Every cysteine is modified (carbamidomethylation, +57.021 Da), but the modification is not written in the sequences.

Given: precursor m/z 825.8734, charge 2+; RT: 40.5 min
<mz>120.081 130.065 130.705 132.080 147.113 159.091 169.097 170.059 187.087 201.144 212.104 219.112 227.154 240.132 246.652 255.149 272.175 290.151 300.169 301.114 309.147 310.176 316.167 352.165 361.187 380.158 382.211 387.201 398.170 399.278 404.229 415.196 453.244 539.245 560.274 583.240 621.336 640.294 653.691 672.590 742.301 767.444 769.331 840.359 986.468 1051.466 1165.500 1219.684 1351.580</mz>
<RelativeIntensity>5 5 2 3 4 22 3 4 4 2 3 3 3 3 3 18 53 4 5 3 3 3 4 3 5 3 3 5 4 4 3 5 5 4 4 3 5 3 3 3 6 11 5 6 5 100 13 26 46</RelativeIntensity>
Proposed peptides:
1. WIDANPNAETNDYK (99%)
Modified residues: none | Calculated monoisotopic mass: 1649.7322 Da | Share of listed intensity explained: 64% | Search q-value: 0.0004 | Protein: Chromosome undetermined scaffold_33, whole genome shotgun sequence (Hsp70Pt01, Q3SD87) | Order taken from the database: W1-I2, P6-N7, N11-D12
Peak labels:
y1+ 147.11
imm. W 159.09
int(NP) 212.10
a2+ 272.18
b2+ 300.17
int(DAN) 301.11
y2+ 310.18
a3+ 387.20
b3+ 415.20
y4+ 539.25
b5-NH3+ 583.24
y5+ 640.29
y6+ 769.33
y7+ 840.36
y9+ 1051.47
y10+ 1165.50
y12+ 1351.58

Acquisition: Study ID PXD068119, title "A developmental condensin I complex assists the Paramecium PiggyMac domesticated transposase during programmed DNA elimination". The sample was obtained from Paramecium tetraurelia. The proteins had been digested by trypsin. Source instrument: timsTOF Pro 2.